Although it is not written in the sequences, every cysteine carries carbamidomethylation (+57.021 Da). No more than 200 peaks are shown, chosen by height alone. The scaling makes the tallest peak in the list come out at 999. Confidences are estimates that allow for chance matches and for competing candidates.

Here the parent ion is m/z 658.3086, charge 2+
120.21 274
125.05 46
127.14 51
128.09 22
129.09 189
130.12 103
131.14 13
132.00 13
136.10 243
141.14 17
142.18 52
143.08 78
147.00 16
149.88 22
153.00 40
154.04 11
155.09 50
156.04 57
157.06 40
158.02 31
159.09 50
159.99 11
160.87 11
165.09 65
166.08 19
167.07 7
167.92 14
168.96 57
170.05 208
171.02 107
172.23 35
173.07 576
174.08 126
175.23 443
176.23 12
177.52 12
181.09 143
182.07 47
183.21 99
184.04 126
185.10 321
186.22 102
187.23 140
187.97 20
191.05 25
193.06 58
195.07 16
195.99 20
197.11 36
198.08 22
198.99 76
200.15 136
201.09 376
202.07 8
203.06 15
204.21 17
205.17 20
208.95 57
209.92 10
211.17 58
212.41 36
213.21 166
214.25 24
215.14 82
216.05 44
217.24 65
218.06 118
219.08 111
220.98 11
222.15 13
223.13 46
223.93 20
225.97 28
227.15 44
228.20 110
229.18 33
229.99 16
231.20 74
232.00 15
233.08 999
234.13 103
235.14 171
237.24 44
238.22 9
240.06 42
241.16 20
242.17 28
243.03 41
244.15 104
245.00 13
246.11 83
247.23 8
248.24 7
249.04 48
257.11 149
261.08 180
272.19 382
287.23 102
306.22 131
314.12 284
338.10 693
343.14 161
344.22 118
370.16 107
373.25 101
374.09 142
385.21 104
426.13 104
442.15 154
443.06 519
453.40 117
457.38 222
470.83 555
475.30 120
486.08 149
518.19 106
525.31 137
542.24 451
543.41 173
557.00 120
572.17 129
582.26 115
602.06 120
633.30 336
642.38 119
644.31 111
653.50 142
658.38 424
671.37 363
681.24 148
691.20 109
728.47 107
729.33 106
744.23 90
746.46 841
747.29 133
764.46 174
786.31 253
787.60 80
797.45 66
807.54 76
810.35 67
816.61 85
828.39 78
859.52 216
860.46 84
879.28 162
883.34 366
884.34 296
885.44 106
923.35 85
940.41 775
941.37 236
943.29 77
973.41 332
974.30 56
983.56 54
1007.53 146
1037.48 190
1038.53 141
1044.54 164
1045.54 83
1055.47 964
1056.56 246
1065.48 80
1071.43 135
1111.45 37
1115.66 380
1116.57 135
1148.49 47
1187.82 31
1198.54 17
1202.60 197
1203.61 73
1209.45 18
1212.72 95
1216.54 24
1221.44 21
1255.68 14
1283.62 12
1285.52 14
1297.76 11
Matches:
  LFDGPDEVHMR [near certain, 99%]
Chemical formula: C57H86N16O18S; Error: -0.0 ppm; Share of listed intensity explained: 31%; Cleavages seen: 10 of 10
Ion assignments:
175.23: y1
306.22: y2
443.06: y3
542.24: y4
671.37: y5
786.31: y6
883.34: y7
442.15: y7++
940.41: y8
470.83: y8++
1055.47: y9
1202.60: y10
261.08: b2
426.13: y3-NH3
923.35: y8-NH3
243.03: b2-H2O
233.08: a2
543.41: y4 iso1
941.37: y8 iso1
1056.56: y9 iso1
1203.61: y10 iso1

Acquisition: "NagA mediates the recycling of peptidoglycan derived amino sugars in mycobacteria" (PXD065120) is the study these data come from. Species: Mycolicibacterium smegmatis. The digest was prepared with trypsin. The instrument was Orbitrap Fusion. Fragment m/z values are accurate only to about 0.5.